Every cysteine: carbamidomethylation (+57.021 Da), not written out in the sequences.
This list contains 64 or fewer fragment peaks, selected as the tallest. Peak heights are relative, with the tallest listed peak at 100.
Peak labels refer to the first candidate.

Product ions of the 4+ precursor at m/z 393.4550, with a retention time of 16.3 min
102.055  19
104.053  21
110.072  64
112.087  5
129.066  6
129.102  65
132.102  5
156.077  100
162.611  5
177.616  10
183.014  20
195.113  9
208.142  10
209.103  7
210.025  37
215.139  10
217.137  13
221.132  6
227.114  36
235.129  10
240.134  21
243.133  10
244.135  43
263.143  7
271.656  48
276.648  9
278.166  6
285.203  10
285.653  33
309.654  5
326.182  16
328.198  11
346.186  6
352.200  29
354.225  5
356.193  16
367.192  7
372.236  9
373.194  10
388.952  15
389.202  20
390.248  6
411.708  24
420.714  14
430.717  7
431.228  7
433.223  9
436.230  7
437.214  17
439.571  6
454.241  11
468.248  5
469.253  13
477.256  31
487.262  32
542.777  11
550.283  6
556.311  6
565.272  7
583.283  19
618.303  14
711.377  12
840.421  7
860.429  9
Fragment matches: 156.077: y(1) +H, 227.114: y(2) +A, 326.182: y(3) +V, 454.241: y(4) +Q, 583.283: y(5) +E, 711.377: y(6) +K, 356.193: y(6)++, 840.421: y(7) +E, 420.714: y(7)++, 477.256: y(8)++ +L, 542.777: y(9)++ +M, 285.203: b(2) +RK, 372.236: b(3) +S, 487.262: b(4) +D, 244.135: b(4)++, 618.303: b(5) +M, 309.654: b(5)++, 860.429: b(7) +LE, 430.717: b(7)++, 373.194: b(9)+++ +KE, 209.103: y(2)-H2O, 436.230: y(4)-H2O, 437.214: y(4)-NH3, 565.272: y(5)-H2O, 411.708: y(7)-H2O++, 468.248: y(8)-H2O++, 354.225: b(3)-H2O, 177.616: b(3)-H2O++, 469.253: b(4)-H2O, 235.129: b(4)-H2O++, 550.283: b(9)-H2O++, 388.952: prec-H2O++++, 389.202: prec-NH3++++, 215.139: int LE-CO, 243.133: int LE, 102.055: imm. E, 104.053: imm. M, 110.072: imm. H, 112.087: imm. R-NH3
Call: RKSDMLEKEQVAH
Conf.: 0.99
Chemical formula: C65H111N21O22S | Theoretical neutral mass: 1569.7933 Da | Precursor error: -1.5 ppm | Explained intensity: 64% | Cleavages seen: 11 of 12 | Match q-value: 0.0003

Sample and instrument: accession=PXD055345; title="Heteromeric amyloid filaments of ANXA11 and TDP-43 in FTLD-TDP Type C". Sample: Homo sapiens. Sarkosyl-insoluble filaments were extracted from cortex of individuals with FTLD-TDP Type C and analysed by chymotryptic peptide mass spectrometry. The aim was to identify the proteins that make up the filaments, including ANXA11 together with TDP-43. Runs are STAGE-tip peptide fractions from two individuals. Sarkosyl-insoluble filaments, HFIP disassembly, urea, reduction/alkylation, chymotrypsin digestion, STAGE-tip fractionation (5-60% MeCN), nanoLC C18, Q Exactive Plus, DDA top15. Conditions of this sample: material: prefrontal cortex, sarkosyl-insoluble filament extract; clinical group: FTLD-TDP type C; extract: sarkosyl-insoluble, chymotrypsin digest; fraction: 1. Enzyme used for proteolysis: chymotrypsin. MS2 spectra: HCD, acquired on Q Exactive Plus.